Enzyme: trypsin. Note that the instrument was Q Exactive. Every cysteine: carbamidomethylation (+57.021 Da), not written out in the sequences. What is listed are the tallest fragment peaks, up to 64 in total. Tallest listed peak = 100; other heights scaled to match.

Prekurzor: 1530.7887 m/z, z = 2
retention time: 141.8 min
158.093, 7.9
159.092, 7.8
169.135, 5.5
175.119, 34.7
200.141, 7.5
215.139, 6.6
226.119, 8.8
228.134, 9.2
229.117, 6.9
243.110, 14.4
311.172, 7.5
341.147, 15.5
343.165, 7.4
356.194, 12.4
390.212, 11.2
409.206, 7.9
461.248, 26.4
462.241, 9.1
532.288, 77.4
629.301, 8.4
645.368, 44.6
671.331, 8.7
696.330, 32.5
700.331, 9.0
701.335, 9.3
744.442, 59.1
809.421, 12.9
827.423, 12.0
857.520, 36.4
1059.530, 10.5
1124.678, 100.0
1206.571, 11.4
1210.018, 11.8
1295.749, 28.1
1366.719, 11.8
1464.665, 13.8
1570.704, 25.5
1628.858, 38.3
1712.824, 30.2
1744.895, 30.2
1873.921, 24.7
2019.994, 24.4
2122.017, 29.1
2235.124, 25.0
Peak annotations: {"175.119": "y1 +R", "390.212": "y3 +TN", "461.248": "y4 +A", "532.288": "y5 +A", "645.368": "y6 +I", "744.442": "y7 +V", "857.520": "y8 +I", "1124.678": "y11 +PGI", "1295.749": "y13 +GN", "1628.858": "y16 +GFE", "2019.994": "y19 +EM[Oxidation]D", "827.423": "b7", "158.093": "y1-NH3", "1873.921": "y18-NH3", "341.147": "b3-H2O", "696.330": "b6-H2O", "809.421": "b7-H2O", "200.141": "LN-CO internal", "215.139": "TL internal", "228.134": "LN internal", "243.110": "NQ internal", "356.194": "LNQ internal"}
Candidate peptides:
1. EQTLNQILTEM[Oxidation]DGFEGNPGIIVIAATNR 90%
Modifications: oxidation on M11
Calculated mass: 3059.5234 Da
Precursor error: +12.9 ppm
Matched intensity: 68%
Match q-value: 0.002
Residues the ladder does not order: E1-I7, L8-T9, E10-D12, G13-E15, G16-N17, P18-I20, T26-N27